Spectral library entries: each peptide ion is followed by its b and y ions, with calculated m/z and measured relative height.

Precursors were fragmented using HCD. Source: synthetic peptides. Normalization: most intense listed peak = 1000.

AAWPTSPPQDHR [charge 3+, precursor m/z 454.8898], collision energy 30
m/z = 143.081; relInt = 140; assignment = b2,
m/z = 175.119; relInt = 130; assignment = y1,
m/z = 312.178; relInt = 850; assignment = y2,
m/z = 326.662; relInt = 150; assignment = y5++,
m/z = 329.161; relInt = 120; assignment = b3,
m/z = 375.188; relInt = 1000; assignment = y6++,
m/z = 418.704; relInt = 400; assignment = y7++,
m/z = 427.205; relInt = 110; assignment = y3,
m/z = 469.228; relInt = 90; assignment = y8++,
m/z = 517.754; relInt = 800; assignment = y9++,
m/z = 555.263; relInt = 100; assignment = y4,
m/z = 610.794; relInt = 40; assignment = y10++,
m/z = 652.316; relInt = 530; assignment = y5,
m/z = 749.369; relInt = 760; assignment = y6,
m/z = 836.401; relInt = 560; assignment = y7,
m/z = 937.449; relInt = 290; assignment = y8,
m/z = 1034.501; relInt = 30; assignment = y9

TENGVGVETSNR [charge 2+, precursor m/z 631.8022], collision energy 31
m/z = 175.119; relInt = 20; assignment = y1,
m/z = 231.098; relInt = 200; assignment = b2,
m/z = 289.162; relInt = 20; assignment = y2,
m/z = 345.140; relInt = 30; assignment = b3,
m/z = 376.194; relInt = 30; assignment = y3,
m/z = 402.162; relInt = 110; assignment = b4,
m/z = 477.242; relInt = 120; assignment = y4,
m/z = 501.230; relInt = 20; assignment = b5,
m/z = 606.284; relInt = 240; assignment = y5,
m/z = 705.353; relInt = 90; assignment = y6,
m/z = 762.374; relInt = 1000; assignment = y7,
m/z = 861.442; relInt = 110; assignment = y8,
m/z = 918.464; relInt = 190; assignment = y9,
m/z = 1032.507; relInt = 280; assignment = y10

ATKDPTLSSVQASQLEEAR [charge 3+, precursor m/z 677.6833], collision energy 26
m/z = 173.092; relInt = 55; assignment = b2,
m/z = 175.119; relInt = 66; assignment = y1,
m/z = 246.156; relInt = 143; assignment = y2,
m/z = 301.187; relInt = 33; assignment = b3,
m/z = 373.196; relInt = 33; assignment = y6++,
m/z = 375.199; relInt = 154; assignment = y3,
m/z = 407.719; relInt = 22; assignment = b8++,
m/z = 416.214; relInt = 121; assignment = b4,
m/z = 416.712; relInt = 44; assignment = y7++,
m/z = 451.235; relInt = 99; assignment = b9++,
m/z = 452.230; relInt = 33; assignment = y8++,
m/z = 500.769; relInt = 44; assignment = b10++,
m/z = 504.241; relInt = 417; assignment = y4,
m/z = 513.267; relInt = 11; assignment = b5,
m/z = 516.259; relInt = 121; assignment = y9++,
m/z = 564.798; relInt = 176; assignment = b11++,
m/z = 565.794; relInt = 55; assignment = y10++,
m/z = 600.317; relInt = 187; assignment = b12++,
m/z = 614.314; relInt = 88; assignment = b6,
m/z = 617.325; relInt = 517; assignment = y5,
m/z = 643.833; relInt = 44; assignment = b13++,
m/z = 652.826; relInt = 22; assignment = y12++,
m/z = 707.862; relInt = 55; assignment = b14++,
m/z = 727.398; relInt = 231; assignment = b7,
m/z = 745.384; relInt = 330; assignment = y6,
m/z = 764.404; relInt = 55; assignment = b15++,
m/z = 808.418; relInt = 22; assignment = y15++,
m/z = 814.430; relInt = 143; assignment = b8,
m/z = 828.926; relInt = 33; assignment = b16++,
m/z = 832.416; relInt = 1000; assignment = y7,
m/z = 865.931; relInt = 22; assignment = y16++,
m/z = 901.463; relInt = 308; assignment = b9,
m/z = 903.453; relInt = 967; assignment = y8,
m/z = 929.979; relInt = 22; assignment = y17++,
m/z = 1000.531; relInt = 220; assignment = b10,
m/z = 1031.512; relInt = 835; assignment = y9,
m/z = 1128.589; relInt = 44; assignment = b11,
m/z = 1130.580; relInt = 55; assignment = y10,
m/z = 1199.627; relInt = 66; assignment = b12,
m/z = 1217.612; relInt = 33; assignment = y11,
m/z = 1286.659; relInt = 11; assignment = b13,
m/z = 1304.644; relInt = 22; assignment = y12,
m/z = 1414.717; relInt = 11; assignment = b14

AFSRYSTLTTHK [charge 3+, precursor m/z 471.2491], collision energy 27
m/z = 147.113; relInt = 30; assignment = y1,
m/z = 219.113; relInt = 90; assignment = b2,
m/z = 243.637; relInt = 20; assignment = y4++,
m/z = 284.172; relInt = 60; assignment = y2,
m/z = 300.179; relInt = 40; assignment = y5++,
m/z = 350.703; relInt = 20; assignment = y6++,
m/z = 356.674; relInt = 10; assignment = b6++,
m/z = 385.219; relInt = 50; assignment = y3,
m/z = 462.246; relInt = 20; assignment = b4,
m/z = 486.267; relInt = 280; assignment = y4,
m/z = 553.801; relInt = 20; assignment = y9++,
m/z = 597.317; relInt = 1000; assignment = y10++,
m/z = 599.351; relInt = 130; assignment = y5,
m/z = 625.309; relInt = 30; assignment = b5,
m/z = 670.852; relInt = 360; assignment = y11++,
m/z = 700.399; relInt = 50; assignment = y6,
m/z = 712.341; relInt = 50; assignment = b6,
m/z = 787.431; relInt = 10; assignment = y7,
m/z = 813.389; relInt = 130; assignment = b7,
m/z = 926.473; relInt = 20; assignment = b8

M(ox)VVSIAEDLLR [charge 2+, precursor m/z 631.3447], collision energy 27
m/z = 175.119; relInt = 60; assignment = y1,
m/z = 247.111; relInt = 750; assignment = b2,
m/z = 288.203; relInt = 30; assignment = y2,
m/z = 346.180; relInt = 840; assignment = b3,
m/z = 401.287; relInt = 70; assignment = y3,
m/z = 433.212; relInt = 100; assignment = b4,
m/z = 508.293; relInt = 20; assignment = y9++,
m/z = 516.314; relInt = 70; assignment = y4,
m/z = 546.296; relInt = 20; assignment = b5,
m/z = 617.333; relInt = 20; assignment = b6,
m/z = 645.357; relInt = 150; assignment = y5,
m/z = 716.394; relInt = 560; assignment = y6,
m/z = 829.478; relInt = 230; assignment = y7,
m/z = 916.510; relInt = 1000; assignment = y8,
m/z = 1015.578; relInt = 790; assignment = y9,
m/z = 1114.647; relInt = 40; assignment = y10

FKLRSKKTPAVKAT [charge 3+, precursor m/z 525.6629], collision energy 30
m/z = 120.066; relInt = 341; assignment = y1,
m/z = 191.103; relInt = 294; assignment = y2,
m/z = 276.171; relInt = 71; assignment = b2,
m/z = 293.682; relInt = 847; assignment = y6++,
m/z = 319.198; relInt = 188; assignment = y3,
m/z = 344.205; relInt = 259; assignment = y7++,
m/z = 380.745; relInt = 129; assignment = b6++,
m/z = 408.253; relInt = 94; assignment = y8++,
m/z = 418.266; relInt = 59; assignment = y4,
m/z = 444.793; relInt = 929; assignment = b7++,
m/z = 489.303; relInt = 106; assignment = y5,
m/z = 495.316; relInt = 1000; assignment = b8++,
m/z = 579.361; relInt = 59; assignment = b10++,
m/z = 586.356; relInt = 812; assignment = y6,
m/z = 628.896; relInt = 600; assignment = b11++,
m/z = 650.409; relInt = 329; assignment = y12++,
m/z = 687.404; relInt = 235; assignment = y7,
m/z = 692.943; relInt = 565; assignment = b12++,
m/z = 714.456; relInt = 141; assignment = y13++,
m/z = 728.462; relInt = 412; assignment = b13++,
m/z = 760.483; relInt = 294; assignment = b6,
m/z = 888.578; relInt = 247; assignment = b7,
m/z = 989.625; relInt = 106; assignment = b8

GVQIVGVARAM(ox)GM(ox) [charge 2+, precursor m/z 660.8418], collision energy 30
m/z = 157.097; relInt = 146; assignment = b2,
m/z = 166.053; relInt = 31; assignment = y1,
m/z = 223.075; relInt = 83; assignment = y2,
m/z = 285.156; relInt = 1000; assignment = b3,
m/z = 370.110; relInt = 31; assignment = y3,
m/z = 398.240; relInt = 354; assignment = b4,
m/z = 412.691; relInt = 10; assignment = y8++,
m/z = 441.147; relInt = 21; assignment = y4,
m/z = 462.225; relInt = 21; assignment = y9++,
m/z = 497.308; relInt = 83; assignment = b5,
m/z = 554.330; relInt = 42; assignment = b6,
m/z = 597.248; relInt = 73; assignment = y5,
m/z = 653.398; relInt = 21; assignment = b7,
m/z = 668.285; relInt = 188; assignment = y6,
m/z = 767.354; relInt = 94; assignment = y7,
m/z = 824.375; relInt = 719; assignment = y8,
m/z = 880.536; relInt = 31; assignment = b9,
m/z = 923.444; relInt = 375; assignment = y9,
m/z = 1036.528; relInt = 135; assignment = y10,
m/z = 1098.609; relInt = 31; assignment = b11,
m/z = 1164.586; relInt = 10; assignment = y11

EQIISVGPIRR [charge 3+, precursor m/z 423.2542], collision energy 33
m/z = 175.119; relInt = 160; assignment = y1,
m/z = 258.108; relInt = 80; assignment = b2,
m/z = 271.182; relInt = 40; assignment = y4++,
m/z = 299.693; relInt = 150; assignment = y5++,
m/z = 349.227; relInt = 140; assignment = y6++,
m/z = 392.743; relInt = 1000; assignment = y7++,
m/z = 449.285; relInt = 870; assignment = y8++,
m/z = 505.827; relInt = 540; assignment = y9++,
m/z = 541.357; relInt = 30; assignment = y4,
m/z = 547.322; relInt = 40; assignment = b10++,
m/z = 569.856; relInt = 20; assignment = y10++,
m/z = 598.378; relInt = 80; assignment = y5,
m/z = 697.447; relInt = 20; assignment = y6,
m/z = 784.479; relInt = 60; assignment = y7

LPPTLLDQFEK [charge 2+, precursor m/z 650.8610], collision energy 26
m/z = 147.113; relInt = 10; assignment = y1,
m/z = 211.144; relInt = 200; assignment = b2,
m/z = 409.245; relInt = 10; assignment = b4,
m/z = 522.329; relInt = 20; assignment = b5,
m/z = 545.793; relInt = 150; assignment = y9++,
m/z = 551.282; relInt = 30; assignment = y4,
m/z = 594.319; relInt = 1000; assignment = y10++,
m/z = 666.309; relInt = 20; assignment = y5,
m/z = 779.393; relInt = 40; assignment = y6,
m/z = 892.477; relInt = 30; assignment = y7,
m/z = 993.525; relInt = 30; assignment = y8,
m/z = 1090.578; relInt = 590; assignment = y9,
m/z = 1187.631; relInt = 10; assignment = y10

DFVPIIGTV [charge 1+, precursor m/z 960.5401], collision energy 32
m/z = 219.134; relInt = 120; assignment = y2,
m/z = 263.103; relInt = 690; assignment = b2,
m/z = 362.171; relInt = 450; assignment = b3,
m/z = 389.239; relInt = 270; assignment = y4,
m/z = 459.224; relInt = 390; assignment = b4,
m/z = 572.308; relInt = 160; assignment = b5,
m/z = 599.376; relInt = 1000; assignment = y6,
m/z = 685.392; relInt = 70; assignment = b6,
m/z = 698.445; relInt = 70; assignment = y7

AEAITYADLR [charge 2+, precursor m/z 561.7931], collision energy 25
m/z = 175.119; relInt = 20; assignment = y1,
m/z = 201.087; relInt = 590; assignment = b2,
m/z = 272.124; relInt = 800; assignment = b3,
m/z = 288.203; relInt = 210; assignment = y2,
m/z = 369.693; relInt = 40; assignment = y6++,
m/z = 385.208; relInt = 150; assignment = b4,
m/z = 403.230; relInt = 60; assignment = y3,
m/z = 426.235; relInt = 30; assignment = y7++,
m/z = 461.753; relInt = 20; assignment = y8++,
m/z = 474.267; relInt = 160; assignment = y4,
m/z = 486.256; relInt = 60; assignment = b5,
m/z = 637.330; relInt = 330; assignment = y5,
m/z = 649.319; relInt = 10; assignment = b6,
m/z = 720.356; relInt = 10; assignment = b7,
m/z = 738.378; relInt = 1000; assignment = y6,
m/z = 851.462; relInt = 240; assignment = y7,
m/z = 922.499; relInt = 380; assignment = y8

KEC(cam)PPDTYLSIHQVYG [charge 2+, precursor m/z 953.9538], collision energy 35
m/z = 239.103; relInt = 250; assignment = y2,
m/z = 258.145; relInt = 300; assignment = b2,
m/z = 418.175; relInt = 1000; assignment = b3,
m/z = 466.230; relInt = 320; assignment = y4,
m/z = 596.271; relInt = 180; assignment = b10++,
m/z = 603.289; relInt = 430; assignment = y5,
m/z = 721.343; relInt = 520; assignment = b12++,
m/z = 727.308; relInt = 240; assignment = b6,
m/z = 785.372; relInt = 590; assignment = b13++,
m/z = 828.356; relInt = 150; assignment = b7,
m/z = 834.906; relInt = 130; assignment = b14++,
m/z = 991.419; relInt = 120; assignment = b8,
m/z = 1104.503; relInt = 170; assignment = b9,
m/z = 1191.535; relInt = 350; assignment = b10,
m/z = 1304.619; relInt = 580; assignment = b11,
m/z = 1441.678; relInt = 140; assignment = b12